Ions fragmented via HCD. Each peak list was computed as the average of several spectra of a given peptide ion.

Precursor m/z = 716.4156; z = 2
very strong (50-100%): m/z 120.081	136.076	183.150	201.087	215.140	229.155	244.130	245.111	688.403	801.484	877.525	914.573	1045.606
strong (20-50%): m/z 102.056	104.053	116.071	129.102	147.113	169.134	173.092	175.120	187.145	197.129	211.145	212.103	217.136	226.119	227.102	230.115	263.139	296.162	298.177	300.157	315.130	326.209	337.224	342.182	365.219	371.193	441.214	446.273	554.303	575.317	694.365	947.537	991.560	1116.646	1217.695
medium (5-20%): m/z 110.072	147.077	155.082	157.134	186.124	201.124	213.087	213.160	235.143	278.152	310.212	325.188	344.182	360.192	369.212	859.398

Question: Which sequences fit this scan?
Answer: LTTAMLLIEALSR (very high)

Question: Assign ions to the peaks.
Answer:
102.056 imm(E)
104.053 imm(M)
175.120 y1
187.145 a2
197.129 b2-H2O
215.140 b2
298.177 b3-H2O
369.212 b4-H2O
446.273 y4
575.317 y5
688.403 y6
801.484 y7
914.573 y8
1045.606 y9
1116.646 y10
1217.695 y11

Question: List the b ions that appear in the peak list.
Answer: b2.

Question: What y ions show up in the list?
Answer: y1, y4, y5, y6, y7, y8, y9, y10 and y11.